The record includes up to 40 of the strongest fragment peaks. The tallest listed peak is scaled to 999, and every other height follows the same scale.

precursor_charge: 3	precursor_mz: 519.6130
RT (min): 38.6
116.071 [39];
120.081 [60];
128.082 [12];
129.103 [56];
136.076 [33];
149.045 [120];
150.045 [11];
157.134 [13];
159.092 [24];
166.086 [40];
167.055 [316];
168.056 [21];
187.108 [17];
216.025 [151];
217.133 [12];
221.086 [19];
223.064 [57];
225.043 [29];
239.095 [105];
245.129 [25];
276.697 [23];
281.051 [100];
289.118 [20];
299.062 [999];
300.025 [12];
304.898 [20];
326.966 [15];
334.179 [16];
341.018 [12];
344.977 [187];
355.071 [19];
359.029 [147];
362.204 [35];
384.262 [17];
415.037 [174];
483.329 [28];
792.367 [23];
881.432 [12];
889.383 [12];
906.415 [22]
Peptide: LAKAVPANGYRSYF (90%)
Formula: C73H109N19O19
Precursor error: +1.6 ppm
Share of listed intensity explained: 8%
Cleavages seen: 5 of 13
Protein match: Alpha-mannosidase (HERILL_LOCUS8991, A0A7R8USG3)
Taxon: Hermetia illucens
Measured neutral mass: 1555.817 Da
Order not fixed by the main ion series: L1-A4, P6-A7, G9-Y13
Peak identities:
116.071 [39] n/a;
120.081 [60] Imm-F;
128.082 [12] n/a;
129.103 [56] n/a;
136.076 [33] Imm-Y;
149.045 [120] n/a;
150.045 [11] n/a;
157.134 [13] a2;
159.092 [24] n/a;
166.086 [40] y1;
167.055 [316] n/a;
168.056 [21] n/a;
187.108 [17] n/a;
216.025 [151] n/a;
217.133 [12] n/a;
221.086 [19] n/a;
223.064 [57] n/a;
225.043 [29] n/a;
239.095 [105] n/a;
245.129 [25] n/a;
276.697 [23] n/a;
281.051 [100] n/a;
289.118 [20] n/a;
299.062 [999] n/a;
300.025 [12] n/a;
304.898 [20] n/a;
326.966 [15] n/a;
334.179 [16] n/a;
341.018 [12] n/a;
344.977 [187] n/a;
355.071 [19] n/a;
359.029 [147] n/a;
362.204 [35] n/a;
384.262 [17] b4;
415.037 [174] n/a;
483.329 [28] b5;
792.367 [23] y6;
881.432 [12] n/a;
889.383 [12] y7-NH3;
906.415 [22] y7

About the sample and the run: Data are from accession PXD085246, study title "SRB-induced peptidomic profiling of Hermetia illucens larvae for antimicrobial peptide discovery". Sample source (organism): Hermetia illucens. Sample details: material: whole larvae; time: fifth-instar larvae, 24 h after challenge; treatment: untreated control; extract: 8 M urea lysate, ultrafiltration filtrate (peptides). No protease digestion was performed before the peptides were measured. Fragmentation was carried out by HCD, with Q Exactive HF-X as the instrument.